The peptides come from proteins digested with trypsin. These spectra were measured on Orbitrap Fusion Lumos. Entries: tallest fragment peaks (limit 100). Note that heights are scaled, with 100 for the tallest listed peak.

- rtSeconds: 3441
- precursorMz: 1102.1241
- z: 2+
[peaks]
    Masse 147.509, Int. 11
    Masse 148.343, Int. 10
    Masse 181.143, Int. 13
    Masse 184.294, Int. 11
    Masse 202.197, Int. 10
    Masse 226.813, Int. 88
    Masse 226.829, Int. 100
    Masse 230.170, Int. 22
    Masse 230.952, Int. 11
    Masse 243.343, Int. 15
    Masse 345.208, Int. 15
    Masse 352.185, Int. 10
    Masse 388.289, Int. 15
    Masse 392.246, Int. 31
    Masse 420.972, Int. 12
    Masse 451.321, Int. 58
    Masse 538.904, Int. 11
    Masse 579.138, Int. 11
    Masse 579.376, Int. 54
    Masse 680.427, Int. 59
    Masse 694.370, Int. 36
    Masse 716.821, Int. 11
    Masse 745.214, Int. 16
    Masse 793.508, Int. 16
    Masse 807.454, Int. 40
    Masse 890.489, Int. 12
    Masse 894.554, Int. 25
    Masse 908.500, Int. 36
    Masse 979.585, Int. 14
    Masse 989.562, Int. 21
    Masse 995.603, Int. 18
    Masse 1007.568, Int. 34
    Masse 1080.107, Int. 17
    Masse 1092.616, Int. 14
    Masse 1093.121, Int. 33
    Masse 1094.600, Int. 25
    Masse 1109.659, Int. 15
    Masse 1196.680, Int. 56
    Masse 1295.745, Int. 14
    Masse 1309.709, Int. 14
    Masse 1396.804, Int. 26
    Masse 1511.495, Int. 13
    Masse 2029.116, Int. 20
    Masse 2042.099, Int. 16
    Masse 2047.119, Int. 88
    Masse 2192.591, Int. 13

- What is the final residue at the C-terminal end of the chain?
  Lysine (K)

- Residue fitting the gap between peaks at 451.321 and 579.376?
  Gap of 128.055 observed, consistent with residue mass 128.059 for glutamine (Q).

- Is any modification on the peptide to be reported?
  Yes, namely a TMTpro tag on the N-terminus and a TMTpro tag on K16.

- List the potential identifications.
  [TMTpro]-SGSGTLTVSNTTLTQK[TMTpro]
Certainty: 0.99
Next best: nothing close

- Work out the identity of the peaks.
  y1 +K[TMTpro] 451.321 | y2 +Q 579.376 | y3 +T 680.427 | y4 +L 793.508 | y5 +T 894.554 | y6 +T 995.603 | y7 +N 1109.659 | y8 +S 1196.680 | y9 +V 1295.745 | y10 +T 1396.804 | b1 +[TMTpro]-S 392.246 | b5 694.370 | b6 +L 807.454 | b7 +T 908.500 | b8 +V 1007.568 | b9 +S 1094.600 | y7-NH3 1092.616 | b7-H2O 890.489 | b8-H2O 989.562 | parent-H2O^2 1093.121

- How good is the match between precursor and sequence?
  The mass error is -0.7 ppm, as the calculated m/z is 1102.1249.

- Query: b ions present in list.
  b1, b5, b6, b7, b8 and b9.

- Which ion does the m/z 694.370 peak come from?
  m/z 694.370 is assigned as b5, that is, the first 5 residues (SGSGT), charge 1+.

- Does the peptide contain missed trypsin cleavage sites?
  No.